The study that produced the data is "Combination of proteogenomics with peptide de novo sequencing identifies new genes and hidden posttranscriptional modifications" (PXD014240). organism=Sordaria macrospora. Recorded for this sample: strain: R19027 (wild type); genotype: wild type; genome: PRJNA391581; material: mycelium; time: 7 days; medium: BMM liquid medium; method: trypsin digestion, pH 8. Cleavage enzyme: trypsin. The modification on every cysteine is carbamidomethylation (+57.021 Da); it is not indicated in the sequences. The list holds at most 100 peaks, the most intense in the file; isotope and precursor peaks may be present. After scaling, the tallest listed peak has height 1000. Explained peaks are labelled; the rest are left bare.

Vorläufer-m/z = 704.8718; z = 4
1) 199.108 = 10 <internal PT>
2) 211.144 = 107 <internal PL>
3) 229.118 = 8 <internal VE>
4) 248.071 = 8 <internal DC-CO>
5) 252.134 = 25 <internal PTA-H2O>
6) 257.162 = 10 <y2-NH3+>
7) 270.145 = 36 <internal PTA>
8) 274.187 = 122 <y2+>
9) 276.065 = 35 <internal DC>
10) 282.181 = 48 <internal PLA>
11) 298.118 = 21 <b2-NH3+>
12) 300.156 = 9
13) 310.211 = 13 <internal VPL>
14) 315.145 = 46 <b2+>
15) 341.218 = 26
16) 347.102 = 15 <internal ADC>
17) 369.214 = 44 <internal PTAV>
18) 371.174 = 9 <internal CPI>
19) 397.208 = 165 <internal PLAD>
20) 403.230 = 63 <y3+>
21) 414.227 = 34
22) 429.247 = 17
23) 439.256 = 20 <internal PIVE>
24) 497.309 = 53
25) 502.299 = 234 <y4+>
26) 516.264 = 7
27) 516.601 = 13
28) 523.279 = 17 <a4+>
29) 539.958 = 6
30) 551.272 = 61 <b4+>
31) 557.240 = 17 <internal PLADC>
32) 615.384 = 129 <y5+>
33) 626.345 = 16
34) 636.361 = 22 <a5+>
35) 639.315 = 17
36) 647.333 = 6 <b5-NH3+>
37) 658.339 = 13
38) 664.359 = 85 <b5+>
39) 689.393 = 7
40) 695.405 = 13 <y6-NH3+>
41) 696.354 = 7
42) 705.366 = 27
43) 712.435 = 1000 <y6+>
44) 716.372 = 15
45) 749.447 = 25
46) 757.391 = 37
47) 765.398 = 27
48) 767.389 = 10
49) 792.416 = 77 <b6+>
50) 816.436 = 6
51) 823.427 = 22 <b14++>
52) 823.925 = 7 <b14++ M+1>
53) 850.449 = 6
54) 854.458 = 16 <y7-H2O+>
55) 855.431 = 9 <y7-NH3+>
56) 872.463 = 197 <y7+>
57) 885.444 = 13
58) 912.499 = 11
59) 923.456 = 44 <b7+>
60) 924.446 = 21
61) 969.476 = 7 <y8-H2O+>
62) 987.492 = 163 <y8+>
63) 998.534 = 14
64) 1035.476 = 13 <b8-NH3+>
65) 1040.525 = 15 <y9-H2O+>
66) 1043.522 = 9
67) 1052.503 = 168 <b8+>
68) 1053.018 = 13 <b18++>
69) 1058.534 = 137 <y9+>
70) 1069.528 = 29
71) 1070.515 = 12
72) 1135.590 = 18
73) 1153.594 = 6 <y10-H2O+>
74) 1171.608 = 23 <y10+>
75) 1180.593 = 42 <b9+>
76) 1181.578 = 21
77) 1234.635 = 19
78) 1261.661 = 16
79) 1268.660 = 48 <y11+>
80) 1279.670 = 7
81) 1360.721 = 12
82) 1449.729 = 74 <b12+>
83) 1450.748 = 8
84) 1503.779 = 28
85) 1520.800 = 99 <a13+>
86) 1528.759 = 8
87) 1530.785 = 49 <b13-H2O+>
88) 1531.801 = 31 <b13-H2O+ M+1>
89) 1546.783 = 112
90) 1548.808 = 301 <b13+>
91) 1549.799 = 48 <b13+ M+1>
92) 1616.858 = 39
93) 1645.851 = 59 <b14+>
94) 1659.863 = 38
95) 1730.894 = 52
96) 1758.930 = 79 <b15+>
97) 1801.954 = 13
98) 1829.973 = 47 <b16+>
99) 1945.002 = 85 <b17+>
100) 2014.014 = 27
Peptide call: WQVHIQMEKPTAVPLADCPIVEVR
Confidence in the match: 0.99
Mods: only the fixed ones | Calculated mass: 2815.4513 Da | Error: +2.4 ppm | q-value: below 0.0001 | Order taken from the database: W1-Q2, V3-H4, P10-A12, V23-R24
Likely co-fragmented peptide: GLENPELVYSVYPHALVGR, 3+, precursor 705.04. Ions: 300.156 b3+ | 749.447 y7+ | 912.499 y8+ | 1261.661 y11+